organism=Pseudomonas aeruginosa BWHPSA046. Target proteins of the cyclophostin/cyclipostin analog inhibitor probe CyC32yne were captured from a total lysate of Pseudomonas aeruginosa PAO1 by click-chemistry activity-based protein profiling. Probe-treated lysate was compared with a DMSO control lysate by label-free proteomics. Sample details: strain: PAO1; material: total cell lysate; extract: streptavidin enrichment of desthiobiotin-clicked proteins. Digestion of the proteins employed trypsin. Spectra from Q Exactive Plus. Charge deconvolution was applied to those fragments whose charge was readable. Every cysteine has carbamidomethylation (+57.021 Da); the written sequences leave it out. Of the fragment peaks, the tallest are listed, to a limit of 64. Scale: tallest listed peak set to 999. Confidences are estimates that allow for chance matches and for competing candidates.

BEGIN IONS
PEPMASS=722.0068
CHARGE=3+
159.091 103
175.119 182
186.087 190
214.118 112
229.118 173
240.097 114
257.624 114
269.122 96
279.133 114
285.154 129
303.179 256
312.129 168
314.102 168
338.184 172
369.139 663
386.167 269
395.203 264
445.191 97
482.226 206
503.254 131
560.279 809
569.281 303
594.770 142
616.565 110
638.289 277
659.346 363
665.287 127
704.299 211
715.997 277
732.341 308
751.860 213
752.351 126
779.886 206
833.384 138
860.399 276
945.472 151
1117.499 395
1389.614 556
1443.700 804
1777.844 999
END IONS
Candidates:
1) QEQLYLNSAGAEQYHEQR - 99%
Modified residues: none | Chemical formula: C92H138N28O33 | Precursor error: +0.2 ppm | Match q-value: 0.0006 | Order not fixed by the main ion series: Q1-Q3, G10-E12, H15-E16
Peaks accounted for:
y1: 175.119
y2: 303.179
y4: 569.281
y5: 732.341
y6: 860.399
y9: 1117.499
y10²⁺: 594.770
y11²⁺: 638.289
y12: 1389.614
y13²⁺: 751.860
y14²⁺: 833.384
b3: 386.167
b2-H2O: 240.097
b3-NH3: 369.139
b4-NH3: 482.226
precursor-H2O³⁺: 715.997